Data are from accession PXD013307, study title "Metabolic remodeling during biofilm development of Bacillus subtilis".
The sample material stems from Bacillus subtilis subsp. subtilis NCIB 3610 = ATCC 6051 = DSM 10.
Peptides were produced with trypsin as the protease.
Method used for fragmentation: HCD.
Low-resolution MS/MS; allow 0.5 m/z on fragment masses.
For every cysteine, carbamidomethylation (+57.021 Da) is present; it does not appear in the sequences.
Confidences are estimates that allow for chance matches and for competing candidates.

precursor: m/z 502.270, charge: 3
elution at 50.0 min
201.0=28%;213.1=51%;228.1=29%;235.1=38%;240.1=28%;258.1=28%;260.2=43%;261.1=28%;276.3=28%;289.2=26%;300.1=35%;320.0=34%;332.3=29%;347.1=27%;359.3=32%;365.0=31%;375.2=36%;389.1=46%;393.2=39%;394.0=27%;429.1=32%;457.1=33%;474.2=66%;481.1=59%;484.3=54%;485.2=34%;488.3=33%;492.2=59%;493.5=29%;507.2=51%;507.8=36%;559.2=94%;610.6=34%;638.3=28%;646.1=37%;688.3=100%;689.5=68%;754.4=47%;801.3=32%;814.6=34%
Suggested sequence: ASSFVPDIEAEVIK
Confidence in the match: confident, 99%
Close rivals: nothing close
Mods: none
Formula: C68H109N15O23
Share of listed intensity explained: 36%
Bonds covered: 8 of 13
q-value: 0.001
Measured neutral mass: 1503.788 Da
Residues the ladder does not order: A1-F4, P6-D7, I13-K14
Marked peaks:
228.1	b3-H2O
260.2	y2
359.3	y3
393.2	b4
474.2	b9++ or b5-H2O
488.3	y4
492.2	b5
507.2	y9++
559.2	y5
688.3	y6
801.3	y7